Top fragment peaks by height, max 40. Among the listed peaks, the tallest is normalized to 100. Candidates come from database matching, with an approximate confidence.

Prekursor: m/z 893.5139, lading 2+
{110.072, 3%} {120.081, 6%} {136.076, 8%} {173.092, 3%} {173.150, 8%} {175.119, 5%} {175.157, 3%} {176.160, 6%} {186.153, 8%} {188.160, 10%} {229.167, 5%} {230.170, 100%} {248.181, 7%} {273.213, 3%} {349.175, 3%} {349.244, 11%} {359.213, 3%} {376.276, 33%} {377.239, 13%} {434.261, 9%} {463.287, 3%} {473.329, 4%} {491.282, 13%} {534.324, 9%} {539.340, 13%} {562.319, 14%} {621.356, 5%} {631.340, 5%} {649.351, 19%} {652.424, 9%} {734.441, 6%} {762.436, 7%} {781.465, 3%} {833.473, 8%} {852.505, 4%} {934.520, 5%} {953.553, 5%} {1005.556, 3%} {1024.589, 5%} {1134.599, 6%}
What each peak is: 376.276 -> y(1) +K[TMT6plex], 539.340 -> y(2) +Y, 652.424 -> y(3) +L, 781.465 -> y(4) +E, 852.505 -> y(5) +A, 953.553 -> y(6) +T, 1024.589 -> y(7) +A, 377.239 -> b(1) +[TMT6plex]-F, 434.261 -> b(2) +G, 491.282 -> b(3) +G, 562.319 -> b(4) +A, 649.351 -> b(5) +S, 762.436 -> b(6) +L, 833.473 -> b(7) +A, 934.520 -> b(8) +T, 1005.556 -> b(9) +A, 1134.599 -> b(10) +E, 631.340 -> b(5)-18, 349.244 -> a(1), 463.287 -> a(3), 534.324 -> a(4), 621.356 -> a(5), 734.441 -> a(6), 173.092 -> int. AT, 120.081 -> F immonium, 136.076 -> Y immonium, 230.170 -> cleaved tag
Peptide: [TMT6plex]-FGGASLATAELYK[TMT6plex] 99%
Modifications: a TMT 6/10/11-plex tag on the N-terminus and a TMT 6/10/11-plex tag on K13; Molecular formula: C77[13C]8H134N16[15N]2O23; Precursor error: +3.0 ppm; Cleavages seen: 12 of 12; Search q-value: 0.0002; Taxon: Emiliania huxleyi; Precursor neutral mass: 1785.013 Da

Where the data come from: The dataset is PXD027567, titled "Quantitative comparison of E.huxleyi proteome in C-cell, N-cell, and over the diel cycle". Organism: Emiliania huxleyi. The protease used was trypsin. Fragment spectra were generated by HCD and measured on Q Exactive HF.